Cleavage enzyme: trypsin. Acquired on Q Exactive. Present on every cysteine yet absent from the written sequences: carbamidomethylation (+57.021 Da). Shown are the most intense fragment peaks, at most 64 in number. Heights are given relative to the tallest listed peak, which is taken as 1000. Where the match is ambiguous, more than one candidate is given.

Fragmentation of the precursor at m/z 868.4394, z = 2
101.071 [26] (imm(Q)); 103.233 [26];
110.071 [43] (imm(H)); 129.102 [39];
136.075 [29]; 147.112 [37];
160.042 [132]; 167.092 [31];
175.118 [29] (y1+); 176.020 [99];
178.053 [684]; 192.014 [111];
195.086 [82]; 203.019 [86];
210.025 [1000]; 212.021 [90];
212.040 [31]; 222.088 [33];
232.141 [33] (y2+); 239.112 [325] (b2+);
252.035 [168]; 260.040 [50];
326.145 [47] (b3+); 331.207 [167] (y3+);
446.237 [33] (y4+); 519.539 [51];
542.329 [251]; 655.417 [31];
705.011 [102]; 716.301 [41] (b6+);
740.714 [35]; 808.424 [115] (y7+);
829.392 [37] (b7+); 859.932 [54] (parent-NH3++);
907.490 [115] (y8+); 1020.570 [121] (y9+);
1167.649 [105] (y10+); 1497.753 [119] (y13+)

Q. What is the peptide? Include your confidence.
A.
1. THSDQFLVSFKDVGR (secure, 99%)

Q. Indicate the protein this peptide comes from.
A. ATP synthase F(1) complex subunit gamma, mitochondrial (Atp5f1c, Q91VR2, Mus musculus), residues 144 to 158.

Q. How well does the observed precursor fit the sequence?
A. The mass error is -2.7 ppm, as the calculated m/z is 868.4417.

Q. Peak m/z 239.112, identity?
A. The signal at m/z 239.112 is annotated b2+: the first 2 residues (TH), charge 1+.

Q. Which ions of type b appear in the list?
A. b2, b3, b6 and b7.